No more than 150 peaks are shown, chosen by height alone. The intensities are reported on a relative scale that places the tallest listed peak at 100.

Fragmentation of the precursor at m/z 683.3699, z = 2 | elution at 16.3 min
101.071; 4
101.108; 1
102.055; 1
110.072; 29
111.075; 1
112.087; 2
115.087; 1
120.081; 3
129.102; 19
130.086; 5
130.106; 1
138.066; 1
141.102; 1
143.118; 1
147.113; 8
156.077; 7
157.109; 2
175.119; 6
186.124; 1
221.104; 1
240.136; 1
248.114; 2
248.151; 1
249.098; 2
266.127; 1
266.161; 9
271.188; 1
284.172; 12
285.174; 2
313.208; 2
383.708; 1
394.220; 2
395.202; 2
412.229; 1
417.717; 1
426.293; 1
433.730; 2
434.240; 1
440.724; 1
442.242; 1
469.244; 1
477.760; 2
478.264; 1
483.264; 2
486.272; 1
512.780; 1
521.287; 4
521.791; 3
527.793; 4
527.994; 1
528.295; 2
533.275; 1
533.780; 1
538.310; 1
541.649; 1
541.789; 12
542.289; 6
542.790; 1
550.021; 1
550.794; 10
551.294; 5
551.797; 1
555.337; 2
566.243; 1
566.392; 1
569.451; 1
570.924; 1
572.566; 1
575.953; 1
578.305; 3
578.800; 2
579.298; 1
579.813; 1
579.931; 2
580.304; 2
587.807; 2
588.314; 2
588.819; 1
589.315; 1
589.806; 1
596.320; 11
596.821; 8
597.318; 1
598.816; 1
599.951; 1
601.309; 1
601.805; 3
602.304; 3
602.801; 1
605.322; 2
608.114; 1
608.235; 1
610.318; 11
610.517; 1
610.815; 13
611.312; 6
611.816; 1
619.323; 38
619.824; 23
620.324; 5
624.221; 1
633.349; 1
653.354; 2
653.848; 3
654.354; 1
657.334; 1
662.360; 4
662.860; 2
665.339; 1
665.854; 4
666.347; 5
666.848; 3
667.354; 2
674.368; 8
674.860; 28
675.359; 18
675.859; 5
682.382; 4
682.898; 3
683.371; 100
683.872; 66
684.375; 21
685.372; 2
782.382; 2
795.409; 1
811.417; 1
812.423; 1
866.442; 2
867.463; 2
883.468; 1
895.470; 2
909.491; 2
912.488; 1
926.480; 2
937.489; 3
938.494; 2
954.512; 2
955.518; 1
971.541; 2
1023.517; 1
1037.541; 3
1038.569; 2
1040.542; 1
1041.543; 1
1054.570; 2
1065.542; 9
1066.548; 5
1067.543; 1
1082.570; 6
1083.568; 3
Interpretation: RRLEEQAAQHK [99%]
Mods: none
Elemental formula: C56H96N22O18
Calculated monoisotopic mass: 1364.7273 Da
Bond coverage: 8 of 10
From protein: Plectin (PLEC, Q15149)
Residues the ladder does not order: E5-A7
Ion assignments:
  101.071 immonium Q
  101.108 immonium K
  102.055 immonium E
  110.072 immonium H
  111.075 immonium H M+1
  112.087 immonium R-NH3
  129.102 y1-H2O
  130.086 y1-NH3
  130.106 y1-H2O M+1
  147.113 y1
  266.127 int(QH)
  266.161 y2-H2O
  284.172 y2
  285.174 y2 M+1
  313.208 b2
  394.220 y3-H2O
  395.202 y3-NH3
  412.229 y3
  426.293 b3
  433.730 b7-NH3^2+
  442.242 b7^2+
  469.244 b8-NH3^2+
  477.760 b8^2+
  478.264 b8^2+ M+1
  483.264 y4
  533.275 b9-NH3^2+
  533.780 b9-NH3^2+ M+1
  538.310 b4-NH3
  541.789 b9^2+
  542.289 b9^2+ M+1
  542.790 b9^2+ M+2
  555.337 b4
  596.320 y10-H2O^2+
  596.821 y10-H2O^2+ M+1
  597.318 y10-H2O^2+ M+2
  601.309 b10-H2O^2+
  601.805 b10-NH3^2+
  602.304 b10-NH3^2+ M+1
  602.801 b10-NH3^2+ M+2
  605.322 y10^2+
  610.318 b10^2+
  610.815 b10^2+ M+1
  611.312 b10^2+ M+2
  611.816 b10^2+ M+3
  665.339 y6-NH3
  674.368 prec-H2O^2+
  674.860 prec-NH3^2+
  675.359 prec-NH3^2+ M+1
  675.859 prec-NH3^2+ M+2
  683.371 prec^2+
  683.872 prec^2+ M+1
  684.375 prec^2+ M+2
  795.409 b6-NH3
  866.442 b7-NH3
  883.468 b7
  937.489 b8-NH3
  938.494 b8-NH3 M+1
  954.512 b8
  955.518 b8 M+1
  1054.570 a9
  1065.542 b9-NH3
  1066.548 b9-NH3 M+1
  1067.543 b9-NH3 M+2
  1082.570 b9
  1083.568 b9 M+1

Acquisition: Biological source: Homo sapiens. Sample details: strain: HBLAK; material: cultured cells; genotype: empty vector control; health: benign urothelial; medium: CnT-Prime epithelial culture medium. Digestion: trypsin. Fragment spectra were generated by HCD and measured on Q Exactive.